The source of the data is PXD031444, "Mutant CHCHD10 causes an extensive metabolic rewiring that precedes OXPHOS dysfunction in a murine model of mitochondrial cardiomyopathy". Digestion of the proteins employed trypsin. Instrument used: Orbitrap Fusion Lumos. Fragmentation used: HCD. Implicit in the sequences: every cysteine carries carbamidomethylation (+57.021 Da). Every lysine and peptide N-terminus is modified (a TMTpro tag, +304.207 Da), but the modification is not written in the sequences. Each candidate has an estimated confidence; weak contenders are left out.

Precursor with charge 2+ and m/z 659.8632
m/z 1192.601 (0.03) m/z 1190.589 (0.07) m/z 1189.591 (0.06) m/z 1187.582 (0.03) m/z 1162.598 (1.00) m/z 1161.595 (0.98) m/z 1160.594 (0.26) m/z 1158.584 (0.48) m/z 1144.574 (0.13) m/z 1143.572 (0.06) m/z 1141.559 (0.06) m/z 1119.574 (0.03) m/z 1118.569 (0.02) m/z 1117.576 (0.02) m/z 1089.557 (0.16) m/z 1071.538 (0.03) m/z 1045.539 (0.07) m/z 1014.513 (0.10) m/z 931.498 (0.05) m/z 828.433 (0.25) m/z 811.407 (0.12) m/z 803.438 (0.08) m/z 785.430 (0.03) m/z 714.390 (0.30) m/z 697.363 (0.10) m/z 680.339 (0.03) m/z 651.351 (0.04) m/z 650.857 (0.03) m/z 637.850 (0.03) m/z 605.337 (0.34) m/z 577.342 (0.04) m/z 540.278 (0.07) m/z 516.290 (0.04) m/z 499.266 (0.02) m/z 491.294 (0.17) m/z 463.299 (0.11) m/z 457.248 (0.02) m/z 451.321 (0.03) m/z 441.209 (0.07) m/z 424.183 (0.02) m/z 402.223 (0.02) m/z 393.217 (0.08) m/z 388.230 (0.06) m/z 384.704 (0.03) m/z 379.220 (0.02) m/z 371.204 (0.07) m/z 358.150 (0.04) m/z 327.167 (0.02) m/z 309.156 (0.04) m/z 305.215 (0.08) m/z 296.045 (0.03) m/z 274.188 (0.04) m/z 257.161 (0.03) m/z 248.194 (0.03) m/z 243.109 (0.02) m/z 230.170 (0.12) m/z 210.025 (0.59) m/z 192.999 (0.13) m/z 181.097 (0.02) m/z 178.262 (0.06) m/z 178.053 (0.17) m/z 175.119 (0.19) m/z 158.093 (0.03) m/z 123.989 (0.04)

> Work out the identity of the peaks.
{"605.337": "b2", "714.390": "y6", "828.433": "y7", "175.119": "y1", "491.294": "b1", "811.407": "y7-17", "463.299": "a1", "697.363": "y6-17", "305.215": "whole tag", "803.438": "b4", "371.204": "y3-17", "540.278": "internal-PTQNV", "1045.539": "b6", "441.209": "internal-NPTQ", "388.230": "y3", "931.498": "b5", "309.156": "internal-PTQ-18", "651.351": "p-17(2+)", "516.290": "y4", "274.188": "y2", "577.342": "a2", "785.430": "b4-18", "158.093": "y1-17", "257.161": "y2-17", "650.857": "p-18(2+)", "327.167": "internal-PTQ", "499.266": "y4-17"}

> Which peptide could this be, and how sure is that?
WNPTQNVR (prob. 0.99)

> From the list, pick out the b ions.
b1, b2, b4, b5 and b6.

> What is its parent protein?
Ubiquitin-conjugating enzyme E2 R1 (Cdc34, Q8CFI2), residues 114 to 121 (not unique: other genes encoding it, 2).